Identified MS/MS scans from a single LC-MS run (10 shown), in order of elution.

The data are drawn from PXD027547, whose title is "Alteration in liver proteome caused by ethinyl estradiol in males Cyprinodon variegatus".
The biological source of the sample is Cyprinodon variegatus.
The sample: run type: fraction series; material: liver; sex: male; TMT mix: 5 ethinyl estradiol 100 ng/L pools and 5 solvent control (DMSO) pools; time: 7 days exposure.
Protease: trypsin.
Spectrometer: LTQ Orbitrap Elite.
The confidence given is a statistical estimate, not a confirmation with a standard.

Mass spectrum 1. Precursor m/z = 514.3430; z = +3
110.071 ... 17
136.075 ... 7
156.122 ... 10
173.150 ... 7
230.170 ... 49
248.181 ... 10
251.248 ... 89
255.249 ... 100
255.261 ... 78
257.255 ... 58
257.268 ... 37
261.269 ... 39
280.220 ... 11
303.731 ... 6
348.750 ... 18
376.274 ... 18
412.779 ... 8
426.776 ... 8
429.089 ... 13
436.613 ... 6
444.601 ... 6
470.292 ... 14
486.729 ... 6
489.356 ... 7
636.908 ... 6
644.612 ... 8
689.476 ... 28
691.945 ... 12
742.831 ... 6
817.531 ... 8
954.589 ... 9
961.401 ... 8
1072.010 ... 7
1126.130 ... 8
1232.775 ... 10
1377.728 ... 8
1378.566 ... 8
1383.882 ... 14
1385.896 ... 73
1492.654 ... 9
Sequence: (tmt)-K(tmt)HQSLLK(tmt)
How sure: 90%
Precursor neutral mass: 1540.007 Da
What each peak is:
376.274: y1 +K(tmt)
489.356: y2 +L
689.476: y4 +SL
817.531: y5 +Q
954.589: y6 +H
426.776: b3++ +(tmt)-K(tmt)HQ
470.292: b4++ +S
110.071: H immonium
230.170: whole tag

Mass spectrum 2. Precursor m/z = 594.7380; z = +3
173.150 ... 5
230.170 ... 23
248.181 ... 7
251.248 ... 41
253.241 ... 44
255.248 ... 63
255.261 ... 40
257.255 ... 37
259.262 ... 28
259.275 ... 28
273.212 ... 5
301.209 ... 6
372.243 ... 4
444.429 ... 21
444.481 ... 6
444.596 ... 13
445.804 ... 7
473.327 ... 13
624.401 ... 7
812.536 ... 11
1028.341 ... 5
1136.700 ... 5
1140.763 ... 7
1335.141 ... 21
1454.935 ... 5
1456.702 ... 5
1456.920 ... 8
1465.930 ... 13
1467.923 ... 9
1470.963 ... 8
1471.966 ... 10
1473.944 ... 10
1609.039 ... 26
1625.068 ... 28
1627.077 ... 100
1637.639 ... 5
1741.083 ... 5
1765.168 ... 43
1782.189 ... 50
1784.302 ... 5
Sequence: (tmt)-AALRPLTK(tmt)PK(tmt)
How sure: 90%
Precursor neutral mass: 1781.192 Da
What each peak is:
473.327: y2 +PK(tmt)
301.209: b1 +(tmt)-A
372.243: b2 +A
624.401: b4-NH3
273.212: a1
1782.189: p
230.170: whole tag

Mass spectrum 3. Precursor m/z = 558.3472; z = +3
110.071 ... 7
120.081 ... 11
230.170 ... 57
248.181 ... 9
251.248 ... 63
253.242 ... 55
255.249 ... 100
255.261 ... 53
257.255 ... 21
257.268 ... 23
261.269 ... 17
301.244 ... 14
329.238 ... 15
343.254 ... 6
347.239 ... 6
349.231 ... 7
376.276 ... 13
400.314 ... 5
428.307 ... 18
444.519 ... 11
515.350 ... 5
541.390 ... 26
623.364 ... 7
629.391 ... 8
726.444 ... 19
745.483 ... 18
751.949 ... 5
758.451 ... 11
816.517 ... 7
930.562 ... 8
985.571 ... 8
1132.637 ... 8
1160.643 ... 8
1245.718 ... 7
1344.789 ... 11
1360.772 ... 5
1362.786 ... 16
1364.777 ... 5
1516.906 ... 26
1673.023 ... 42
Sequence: (tmt)-VVLFGANPNRK(tmt)
How sure: 99%
Precursor neutral mass: 1672.020 Da
What each peak is:
376.276: y1 +K(tmt)
985.571: y7
1132.637: y8 +F
1245.718: y9 +L
623.364: y9++
1344.789: y10 +V
329.238: b1 +(tmt)-V
428.307: b2 +V
541.390: b3 +L
745.483: b5 +FG
816.517: b6 +A
930.562: b7 +N
515.350: y2-NH3
629.391: y3-NH3
726.444: y4-NH3
301.244: a1
400.314: a2
1673.023: p
120.081: F immonium
230.170: whole tag

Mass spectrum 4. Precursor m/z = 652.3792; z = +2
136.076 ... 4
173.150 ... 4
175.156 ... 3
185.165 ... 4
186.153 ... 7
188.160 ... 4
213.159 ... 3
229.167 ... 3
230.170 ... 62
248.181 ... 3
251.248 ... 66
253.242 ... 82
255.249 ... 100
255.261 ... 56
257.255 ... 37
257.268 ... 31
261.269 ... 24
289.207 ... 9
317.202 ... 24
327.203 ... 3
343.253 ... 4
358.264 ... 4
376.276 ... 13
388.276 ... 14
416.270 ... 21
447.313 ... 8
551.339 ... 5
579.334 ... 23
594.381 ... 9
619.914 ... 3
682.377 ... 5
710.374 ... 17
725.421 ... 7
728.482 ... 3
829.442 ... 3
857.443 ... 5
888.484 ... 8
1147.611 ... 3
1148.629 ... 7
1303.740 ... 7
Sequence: (tmt)-SVYMFAK(tmt)
How sure: 99%
Precursor neutral mass: 1302.744 Da
What each peak is:
376.276: y1 +K(tmt)
447.313: y2 +A
594.381: y3 +F
725.421: y4 +M
888.484: y5 +Y
317.202: b1 +(tmt)-S
416.270: b2 +V
579.334: b3 +Y
710.374: b4 +M
857.443: b5 +F
358.264: y1-H2O
289.207: a1
388.276: a2
551.339: a3
682.377: a4
829.442: a5
1303.740: p
136.076: Y immonium
230.170: whole tag

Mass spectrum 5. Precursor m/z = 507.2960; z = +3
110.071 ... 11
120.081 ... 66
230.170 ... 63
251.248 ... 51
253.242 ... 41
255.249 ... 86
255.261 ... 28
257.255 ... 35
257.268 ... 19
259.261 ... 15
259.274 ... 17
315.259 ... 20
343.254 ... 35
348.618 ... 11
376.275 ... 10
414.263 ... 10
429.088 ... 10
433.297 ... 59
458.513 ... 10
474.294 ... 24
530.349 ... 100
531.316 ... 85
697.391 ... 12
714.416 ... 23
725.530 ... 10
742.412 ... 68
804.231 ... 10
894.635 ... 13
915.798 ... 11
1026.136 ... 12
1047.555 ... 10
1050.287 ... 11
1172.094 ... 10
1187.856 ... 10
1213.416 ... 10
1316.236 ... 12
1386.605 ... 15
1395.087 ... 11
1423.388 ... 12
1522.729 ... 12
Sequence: (tmt)-IMGPNFTPGK(tmt)
How sure: 99%
Precursor neutral mass: 1518.866 Da
What each peak is:
376.275: y1 +K(tmt)
433.297: y2 +G
530.349: y3 +P
343.254: b1 +(tmt)-I
474.294: b2 +M
531.316: b3 +G
742.412: b5 +PN
315.259: a1
714.416: a5
120.081: F immonium
230.170: whole tag

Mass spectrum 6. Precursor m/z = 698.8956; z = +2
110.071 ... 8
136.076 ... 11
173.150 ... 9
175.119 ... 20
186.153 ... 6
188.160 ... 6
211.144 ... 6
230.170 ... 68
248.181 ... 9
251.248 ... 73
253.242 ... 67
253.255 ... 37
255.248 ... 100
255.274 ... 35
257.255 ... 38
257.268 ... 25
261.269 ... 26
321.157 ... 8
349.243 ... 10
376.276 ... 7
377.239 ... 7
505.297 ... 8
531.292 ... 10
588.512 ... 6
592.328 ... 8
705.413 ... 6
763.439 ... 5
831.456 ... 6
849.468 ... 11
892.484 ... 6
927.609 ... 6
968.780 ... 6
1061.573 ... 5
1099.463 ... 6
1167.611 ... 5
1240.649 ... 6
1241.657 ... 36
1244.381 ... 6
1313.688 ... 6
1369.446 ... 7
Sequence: (tmt)-FQSLGSPLYR
How sure: 99%
Precursor neutral mass: 1395.777 Da
What each peak is:
175.119: y1 +R
892.484: y8
377.239: b1 +(tmt)-F
505.297: b2 +Q
592.328: b3 +S
705.413: b4 +L
849.468: b6 +GS
321.157: y2-NH3
531.292: y4-NH3
831.456: b6-H2O
349.243: a1
136.076: Y immonium
230.170: whole tag

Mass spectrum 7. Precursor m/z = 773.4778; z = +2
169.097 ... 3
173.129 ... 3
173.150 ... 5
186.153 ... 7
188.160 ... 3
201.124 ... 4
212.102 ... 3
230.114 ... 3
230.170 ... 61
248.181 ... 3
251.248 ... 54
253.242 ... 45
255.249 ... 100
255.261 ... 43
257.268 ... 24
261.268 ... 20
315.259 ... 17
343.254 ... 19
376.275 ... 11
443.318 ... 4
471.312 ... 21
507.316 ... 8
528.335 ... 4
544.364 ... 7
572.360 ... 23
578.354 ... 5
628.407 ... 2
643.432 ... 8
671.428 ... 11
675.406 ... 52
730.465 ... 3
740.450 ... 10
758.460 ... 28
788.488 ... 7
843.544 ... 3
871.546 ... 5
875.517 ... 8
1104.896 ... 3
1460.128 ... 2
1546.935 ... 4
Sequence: (tmt)-LQTVSLPAMK(tmt)
How sure: 99%
Precursor neutral mass: 1544.941 Da
What each peak is:
376.275: y1 +K(tmt)
507.316: y2 +M
578.354: y3 +A
675.406: y4 +P
788.488: y5 +L
875.517: y6 +S
343.254: b1 +(tmt)-L
471.312: b2 +Q
572.360: b3 +T
671.428: b4 +V
758.460: b5 +S
871.546: b6 +L
740.450: b5-H2O
315.259: a1
443.318: a2
544.364: a3
643.432: a4
730.465: a5
843.544: a6
230.170: whole tag

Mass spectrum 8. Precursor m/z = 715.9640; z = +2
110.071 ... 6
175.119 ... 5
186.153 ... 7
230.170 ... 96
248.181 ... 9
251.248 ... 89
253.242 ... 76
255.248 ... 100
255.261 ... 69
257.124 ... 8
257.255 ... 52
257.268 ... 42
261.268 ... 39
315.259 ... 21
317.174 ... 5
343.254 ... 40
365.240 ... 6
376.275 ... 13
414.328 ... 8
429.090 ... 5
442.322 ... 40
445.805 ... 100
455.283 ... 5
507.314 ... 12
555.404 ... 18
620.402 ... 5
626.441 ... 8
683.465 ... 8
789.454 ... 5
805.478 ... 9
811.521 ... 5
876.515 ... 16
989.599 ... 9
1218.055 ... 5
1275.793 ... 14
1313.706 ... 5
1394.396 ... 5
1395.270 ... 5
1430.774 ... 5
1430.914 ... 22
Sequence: (tmt)-LVIAGQIMK(tmt)
How sure: 99%
Precursor neutral mass: 1429.913 Da
What each peak is:
376.275: y1 +K(tmt)
507.314: y2 +M
620.402: y3 +I
805.478: y5 +GQ
876.515: y6 +A
989.599: y7 +I
343.254: b1 +(tmt)-L
442.322: b2 +V
555.404: b3 +I
626.441: b4 +A
683.465: b5 +G
811.521: b6 +Q
315.259: a1
414.328: a2
1430.914: p
257.124: internal AGQ
230.170: whole tag

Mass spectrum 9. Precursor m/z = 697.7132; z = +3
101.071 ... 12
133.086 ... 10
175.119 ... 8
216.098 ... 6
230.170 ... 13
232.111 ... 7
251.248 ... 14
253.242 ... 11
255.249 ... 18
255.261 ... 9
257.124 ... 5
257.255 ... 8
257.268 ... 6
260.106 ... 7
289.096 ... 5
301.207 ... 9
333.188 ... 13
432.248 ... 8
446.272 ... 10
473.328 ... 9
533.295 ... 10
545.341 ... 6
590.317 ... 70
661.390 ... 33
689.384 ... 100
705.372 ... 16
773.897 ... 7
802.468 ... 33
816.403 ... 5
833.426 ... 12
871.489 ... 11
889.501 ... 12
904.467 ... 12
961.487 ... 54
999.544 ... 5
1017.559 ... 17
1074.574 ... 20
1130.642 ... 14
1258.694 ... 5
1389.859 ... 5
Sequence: (tmt)-AMTGVLSQLGAQC(cam)VIASR
How sure: 99%
Precursor neutral mass: 2090.118 Da
What each peak is:
175.119: y1 +R
333.188: y3 +AS
446.272: y4 +I
545.341: y5 +V
705.372: y6 +C(cam)
833.426: y7 +Q
904.467: y8 +A
961.487: y9 +G
1074.574: y10 +L
301.207: b1 +(tmt)-A
432.248: b2 +M
533.295: b3 +T
590.317: b4 +G
689.384: b5 +V
802.468: b6 +L
889.501: b7 +S
1017.559: b8 +Q
1130.642: b9 +L
1258.694: b11 +GA
816.403: y7-NH3
871.489: b7-H2O
999.544: b8-H2O
661.390: a5
216.098: internal SQ
232.111: internal C(cam)V-CO
257.124: internal GAQ
260.106: internal C(cam)V
289.096: internal QC(cam)
101.071: Q immonium
230.170: whole tag

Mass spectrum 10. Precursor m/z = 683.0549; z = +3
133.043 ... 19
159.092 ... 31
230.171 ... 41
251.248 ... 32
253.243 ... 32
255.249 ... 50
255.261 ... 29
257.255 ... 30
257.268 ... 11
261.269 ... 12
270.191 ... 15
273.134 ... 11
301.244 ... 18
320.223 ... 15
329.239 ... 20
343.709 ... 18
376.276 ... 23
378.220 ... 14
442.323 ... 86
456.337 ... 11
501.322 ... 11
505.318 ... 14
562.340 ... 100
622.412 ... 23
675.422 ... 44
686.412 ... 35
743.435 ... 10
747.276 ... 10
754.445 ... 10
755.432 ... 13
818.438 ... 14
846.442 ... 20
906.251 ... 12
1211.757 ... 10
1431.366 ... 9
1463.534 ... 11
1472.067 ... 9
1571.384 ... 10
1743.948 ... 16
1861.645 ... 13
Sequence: (tmt)-VLPM(ox)C(cam)LLNWLGEK(tmt)
How sure: 99%
Precursor neutral mass: 2046.143 Da
What each peak is:
376.276: y1 +K(tmt)
505.318: y2 +E
562.340: y3 +G
675.422: y4 +L
329.239: b1 +(tmt)-V
442.323: b2 +L
686.412: b4 +PM(ox)
846.442: b5 +C(cam)
622.412: b4-CH4SO
301.244: a1
133.043: C(cam) immonium
159.092: W immonium
230.171: whole tag